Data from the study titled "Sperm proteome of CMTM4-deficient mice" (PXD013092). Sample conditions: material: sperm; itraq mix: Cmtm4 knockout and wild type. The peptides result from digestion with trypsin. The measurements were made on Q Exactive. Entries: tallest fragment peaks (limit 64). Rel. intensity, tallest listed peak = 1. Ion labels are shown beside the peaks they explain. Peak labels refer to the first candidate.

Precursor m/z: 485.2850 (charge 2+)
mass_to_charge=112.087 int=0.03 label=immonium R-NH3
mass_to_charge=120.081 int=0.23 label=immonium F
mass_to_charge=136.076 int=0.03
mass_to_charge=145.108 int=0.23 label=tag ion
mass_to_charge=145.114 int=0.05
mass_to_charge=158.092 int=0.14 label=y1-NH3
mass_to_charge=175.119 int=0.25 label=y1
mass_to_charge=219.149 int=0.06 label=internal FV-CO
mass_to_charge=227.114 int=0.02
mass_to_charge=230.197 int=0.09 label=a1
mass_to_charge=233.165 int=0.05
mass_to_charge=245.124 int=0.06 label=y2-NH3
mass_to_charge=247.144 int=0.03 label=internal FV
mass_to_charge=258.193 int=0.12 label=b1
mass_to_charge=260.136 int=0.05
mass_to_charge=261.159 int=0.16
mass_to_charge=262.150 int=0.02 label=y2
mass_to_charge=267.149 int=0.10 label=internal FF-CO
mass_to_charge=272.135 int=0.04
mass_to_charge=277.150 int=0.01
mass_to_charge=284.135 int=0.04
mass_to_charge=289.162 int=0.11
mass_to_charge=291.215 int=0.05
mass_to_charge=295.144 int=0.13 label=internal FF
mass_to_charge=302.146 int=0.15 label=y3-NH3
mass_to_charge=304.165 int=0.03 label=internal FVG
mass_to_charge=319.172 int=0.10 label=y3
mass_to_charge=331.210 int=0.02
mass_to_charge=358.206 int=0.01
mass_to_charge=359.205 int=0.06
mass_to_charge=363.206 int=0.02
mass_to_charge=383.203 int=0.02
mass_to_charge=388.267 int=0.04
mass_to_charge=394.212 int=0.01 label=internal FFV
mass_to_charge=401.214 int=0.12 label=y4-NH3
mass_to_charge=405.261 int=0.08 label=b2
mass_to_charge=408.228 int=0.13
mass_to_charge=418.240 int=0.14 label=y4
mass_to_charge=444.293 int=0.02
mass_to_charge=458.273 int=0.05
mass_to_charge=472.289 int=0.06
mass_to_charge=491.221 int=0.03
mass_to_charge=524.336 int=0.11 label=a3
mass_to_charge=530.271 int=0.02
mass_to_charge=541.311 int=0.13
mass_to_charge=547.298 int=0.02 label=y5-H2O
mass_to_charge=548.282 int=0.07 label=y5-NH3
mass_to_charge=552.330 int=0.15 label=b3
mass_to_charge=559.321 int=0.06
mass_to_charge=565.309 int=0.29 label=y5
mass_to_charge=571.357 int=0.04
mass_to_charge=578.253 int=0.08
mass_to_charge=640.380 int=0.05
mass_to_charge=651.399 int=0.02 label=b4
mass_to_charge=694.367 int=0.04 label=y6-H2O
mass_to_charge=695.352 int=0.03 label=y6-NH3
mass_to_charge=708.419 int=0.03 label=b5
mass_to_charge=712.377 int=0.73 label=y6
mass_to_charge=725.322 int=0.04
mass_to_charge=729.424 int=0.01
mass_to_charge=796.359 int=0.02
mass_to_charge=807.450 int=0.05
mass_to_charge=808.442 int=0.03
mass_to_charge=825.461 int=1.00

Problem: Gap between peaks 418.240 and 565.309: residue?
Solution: Difference 147.069, in line with phenylalanine (F) (residue mass 147.068).

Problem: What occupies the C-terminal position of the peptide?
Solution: Arginine, written R.

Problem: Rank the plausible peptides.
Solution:
#1 [iTRAQ4plex]-LFFVGSR	confident, 99%

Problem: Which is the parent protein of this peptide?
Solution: Large neutral amino acids transporter small subunit 1 (Slc7a5, Q9Z127), residues 354 to 360; number of other genes with the same peptide: 1.

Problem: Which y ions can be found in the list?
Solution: y1, y2, y3, y4, y5 and y6.

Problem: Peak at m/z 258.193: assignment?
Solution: Peak at m/z 258.193, assigned b1: the first residue (L), charge 1+.